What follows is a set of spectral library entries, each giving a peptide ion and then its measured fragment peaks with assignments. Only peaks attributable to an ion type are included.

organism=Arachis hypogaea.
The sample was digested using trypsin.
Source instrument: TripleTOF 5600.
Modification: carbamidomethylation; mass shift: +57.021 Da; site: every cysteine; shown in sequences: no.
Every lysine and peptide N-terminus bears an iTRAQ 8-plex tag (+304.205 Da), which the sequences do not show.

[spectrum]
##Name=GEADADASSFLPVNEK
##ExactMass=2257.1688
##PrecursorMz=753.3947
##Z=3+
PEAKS
(305.21, 242) intact tag, (311.17, 140) int. PVN, (362.23, 203) b1, (445.76, 201) y5++, (451.32, 372) y1,
(491.28, 234) b2, (534.31, 210) a3, (677.33, 234) b4, (694.40, 395) y3, (748.37, 170) b5,
(793.47, 142) y4, (863.41, 823) b6, (890.52, 999) y5, (934.44, 279) b7, (1021.48, 278) b8,
(1090.51, 404) b9-H2O, (1108.49, 163) b9, (1255.59, 201) b10, (1368.65, 248) b11
Reliability: confident

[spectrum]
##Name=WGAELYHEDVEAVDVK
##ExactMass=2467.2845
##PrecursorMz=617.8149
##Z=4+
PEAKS
(136.08, 345) immonium Y, (159.09, 245) immonium W, (305.21, 274) intact tag, (451.32, 999) y1, (491.29, 118) b1,
(550.38, 157) y2, (730.39, 118) b4-H2O, (817.40, 201) b11++, (852.91, 112) b12++, (1024.53, 112) b6,
(1405.69, 134) b9, (1504.74, 118) b10
Reliability: confident

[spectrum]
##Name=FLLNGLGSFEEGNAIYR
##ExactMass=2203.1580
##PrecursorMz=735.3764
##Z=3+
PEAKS
(136.08, 418) immonium Y, (175.12, 451) y1, (243.10, 173) int. GNA, (305.21, 474) intact tag, (338.19, 233) y2,
(424.28, 232) a1, (452.27, 999) b1, (522.30, 301) y4, (565.37, 381) b2, (678.44, 244) b3,
(693.36, 544) y6, (822.42, 473) y7, (934.44, 194) y8-NH3, (951.44, 197) y8, (1089.63, 256) b8-NH3,
(1098.52, 200) y9, (1242.55, 173) y11
Reliability: confident

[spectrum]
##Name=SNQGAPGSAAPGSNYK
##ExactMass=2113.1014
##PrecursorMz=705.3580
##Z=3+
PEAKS
(136.07, 97) immonium Y, (242.11, 340) int. PGS, (305.21, 188) intact tag, (313.15, 254) int. APGS, (392.25, 114) b1,
(451.31, 462) y1, (488.27, 98) b2-H2O, (506.28, 257) b2, (606.36, 89) a3, (614.37, 214) y2,
(634.35, 307) b3, (691.36, 201) b4, (745.38, 124) b5-NH3, (762.39, 999) b5, (815.45, 160) y4,
(872.48, 148) y5, (969.53, 396) y6, (1003.49, 99) b8, (1040.56, 128) y7, (1056.53, 152) b9-H2O,
(1074.56, 124) b9, (1145.59, 123) b10
Reliability: confident

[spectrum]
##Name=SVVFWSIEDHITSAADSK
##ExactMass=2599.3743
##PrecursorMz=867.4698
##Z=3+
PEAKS
(110.07, 999) immonium H, (159.09, 255) immonium W, (305.21, 346) intact tag, (392.24, 486) b1, (451.32, 465) y1,
(473.30, 254) b2-H2O, (491.30, 730) b2, (590.38, 860) b3, (653.38, 252) y3, (737.45, 562) b4,
(752.89, 255) b10++, (795.44, 301) y5, (923.53, 365) b5, (983.52, 441) y7, (992.54, 304) b6-H2O,
(1010.57, 375) b6, (1096.63, 189) y8, (1477.76, 321) y11
Reliability: confident